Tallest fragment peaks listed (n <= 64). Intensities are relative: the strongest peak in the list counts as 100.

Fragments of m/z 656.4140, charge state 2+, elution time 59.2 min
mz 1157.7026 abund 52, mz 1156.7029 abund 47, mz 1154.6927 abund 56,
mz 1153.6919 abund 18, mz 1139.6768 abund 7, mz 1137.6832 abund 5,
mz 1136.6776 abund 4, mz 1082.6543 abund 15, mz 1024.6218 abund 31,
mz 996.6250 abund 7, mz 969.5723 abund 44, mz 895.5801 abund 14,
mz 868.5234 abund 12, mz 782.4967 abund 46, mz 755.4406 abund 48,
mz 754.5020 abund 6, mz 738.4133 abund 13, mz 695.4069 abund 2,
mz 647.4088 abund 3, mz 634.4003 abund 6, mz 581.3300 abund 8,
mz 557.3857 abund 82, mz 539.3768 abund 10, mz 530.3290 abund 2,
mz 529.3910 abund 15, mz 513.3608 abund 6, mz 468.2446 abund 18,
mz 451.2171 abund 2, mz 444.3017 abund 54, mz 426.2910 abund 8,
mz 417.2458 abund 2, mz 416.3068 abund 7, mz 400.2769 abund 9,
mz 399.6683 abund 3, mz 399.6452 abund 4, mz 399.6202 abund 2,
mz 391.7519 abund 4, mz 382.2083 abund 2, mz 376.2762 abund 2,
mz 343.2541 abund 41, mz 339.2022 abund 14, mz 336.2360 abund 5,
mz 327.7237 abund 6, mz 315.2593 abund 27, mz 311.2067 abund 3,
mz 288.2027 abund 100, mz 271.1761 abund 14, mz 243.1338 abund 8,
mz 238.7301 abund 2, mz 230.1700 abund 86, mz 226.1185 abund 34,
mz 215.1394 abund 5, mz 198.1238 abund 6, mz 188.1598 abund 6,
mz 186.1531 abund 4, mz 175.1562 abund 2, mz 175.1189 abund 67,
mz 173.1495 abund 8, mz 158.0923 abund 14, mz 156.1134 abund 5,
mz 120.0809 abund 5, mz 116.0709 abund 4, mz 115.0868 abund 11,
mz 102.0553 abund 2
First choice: (tmt)-LTLPQLEIR
Reliability: firm
Modified residues: a TMT 6/10/11-plex tag on the N-terminus | Elemental formula: C57[13C]4H107N14[15N]O16 | Theoretical neutral mass: 1310.8125 Da | Error: +0.7 ppm | Bonds covered: 7 of 8 | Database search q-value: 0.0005 | Protein match: Angiotensinogen (Agt, P01015) | Protein positions: 370-378
Marked peaks: 102.0553 (imm(E)) | 158.0923 (y1-NH3) | 175.1189 (y1) | 198.1238 (int(PQ-CO)) | 215.1394 (int(TL)) | 226.1185 (int(PQ)) | 230.1700 (tag ion) | 243.1338 (int(LE)) | 271.1761 (y2-NH3) | 288.2027 (y2) | 315.2593 (a1) | 339.2022 (int(LPQ)) | 343.2541 (b1) | 416.3068 (a2) | 417.2458 (y3) | 426.2910 (b2-H2O) | 444.3017 (b2) | 468.2446 (int(PQLE)) | 529.3910 (a3) | 530.3290 (y4) | 539.3768 (b3-H2O) | 557.3857 (b3) | 581.3300 (int(PQLEI)) | 647.4088 (prec-H2O++) | 738.4133 (y6-NH3) | 754.5020 (a5) | 755.4406 (y6) | 782.4967 (b5) | 868.5234 (y7) | 895.5801 (b6) | 969.5723 (y8) | 996.6250 (a7) | 1024.6218 (b7)

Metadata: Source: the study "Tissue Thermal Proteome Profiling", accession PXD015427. Sampled organism(s): Rattus norvegicus. Proteins were proteolysed with trypsin. Note that the data were acquired on Q Exactive with HCD fragmentation.